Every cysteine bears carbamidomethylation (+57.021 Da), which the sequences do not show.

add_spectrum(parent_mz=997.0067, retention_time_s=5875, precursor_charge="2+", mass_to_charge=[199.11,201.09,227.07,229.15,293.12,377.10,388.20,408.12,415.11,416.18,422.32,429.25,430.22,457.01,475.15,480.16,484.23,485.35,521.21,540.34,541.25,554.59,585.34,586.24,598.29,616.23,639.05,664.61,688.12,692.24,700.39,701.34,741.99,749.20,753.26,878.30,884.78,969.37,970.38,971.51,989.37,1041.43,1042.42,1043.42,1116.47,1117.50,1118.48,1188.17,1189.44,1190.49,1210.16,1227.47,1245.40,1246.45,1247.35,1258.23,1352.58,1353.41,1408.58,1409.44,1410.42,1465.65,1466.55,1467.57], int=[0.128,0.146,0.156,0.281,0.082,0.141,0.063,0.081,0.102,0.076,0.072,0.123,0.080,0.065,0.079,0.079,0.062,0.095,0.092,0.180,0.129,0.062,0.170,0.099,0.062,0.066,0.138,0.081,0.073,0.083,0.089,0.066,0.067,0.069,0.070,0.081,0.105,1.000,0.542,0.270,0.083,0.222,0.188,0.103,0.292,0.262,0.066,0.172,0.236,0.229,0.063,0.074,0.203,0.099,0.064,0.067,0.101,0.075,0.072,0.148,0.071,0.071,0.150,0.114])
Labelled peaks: 377.10 (y3 +TEK), 540.34 (y4 +Y), 639.05 (y5 +V), 1041.43 (y9), 521.21 (y9 2+), 1465.65 (y12 +NYF), 227.07 (b2 +LL), 429.25 (b4 +SD), 199.11 (a2)
Peptide call: LLSDVNYFGTMLVYTEK - 90%
Monoisotopic mass: 1991.9914 Da; Precursor mass error: +3.7 ppm; Intensity explained: 14%; Bonds covered: 7 of 16; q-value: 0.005; Organism: Filifactor alocis; Precursor neutral mass: 1991.999 Da

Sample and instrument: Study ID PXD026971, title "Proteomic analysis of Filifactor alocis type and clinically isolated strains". The sample analysed here came from Filifactor alocis. The digesting enzyme was trypsin. Instrument = Orbitrap Fusion; fragmentation = HCD. Fragments were measured at unit resolution, so match them within 0.5 m/z.